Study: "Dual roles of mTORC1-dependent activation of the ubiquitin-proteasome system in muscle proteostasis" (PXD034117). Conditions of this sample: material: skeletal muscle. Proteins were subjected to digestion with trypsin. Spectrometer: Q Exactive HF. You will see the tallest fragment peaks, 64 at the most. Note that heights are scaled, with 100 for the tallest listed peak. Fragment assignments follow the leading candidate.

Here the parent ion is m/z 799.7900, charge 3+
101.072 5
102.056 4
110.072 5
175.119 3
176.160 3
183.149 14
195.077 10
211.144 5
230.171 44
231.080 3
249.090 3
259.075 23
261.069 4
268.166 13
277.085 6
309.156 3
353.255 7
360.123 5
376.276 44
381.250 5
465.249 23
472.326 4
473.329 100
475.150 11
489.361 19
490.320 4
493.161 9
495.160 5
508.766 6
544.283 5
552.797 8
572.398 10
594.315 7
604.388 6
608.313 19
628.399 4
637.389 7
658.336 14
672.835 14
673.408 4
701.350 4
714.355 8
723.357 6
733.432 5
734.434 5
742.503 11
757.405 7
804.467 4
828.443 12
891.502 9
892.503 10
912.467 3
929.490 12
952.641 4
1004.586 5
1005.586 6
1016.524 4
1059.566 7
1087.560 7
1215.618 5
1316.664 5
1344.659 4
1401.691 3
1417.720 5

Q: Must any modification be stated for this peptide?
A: Yep: a TMT 6/10/11-plex tag on the N-terminus and a TMT 6/10/11-plex tag on K18.

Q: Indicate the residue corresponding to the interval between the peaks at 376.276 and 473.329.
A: The peaks are 97.053 apart, matching proline (P) with residue mass 97.053.

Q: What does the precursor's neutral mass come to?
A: The neutral mass is 2396.348 Da, from (m/z − 1.00728) × 3.

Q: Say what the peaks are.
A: 376.276 y1, 473.329 y2, 572.398 y3, 742.503 y5, 952.641 y7, 628.399 b3, 929.490 b6, 465.249 b6^2+, 1016.524 b7, 508.766 b7^2+, 1087.560 b8, 544.283 b8^2+, 1215.618 b9, 608.313 b9^2+, 1344.659 b10, 672.835 b10^2+, 723.357 b11^2+, 912.467 b6-NH3, 714.355 b11-H2O^2+, 1059.566 a8, 1316.664 a10, 183.149 int PI-CO, 211.144 int PI, 268.166 int PIG, 381.250 int PIGL, 101.072 imm Q, 102.056 imm E, 230.171 whole tag

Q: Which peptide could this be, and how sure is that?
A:
- (tmt)-RLEGEDSAQETPIGLVPK(tmt) (99%)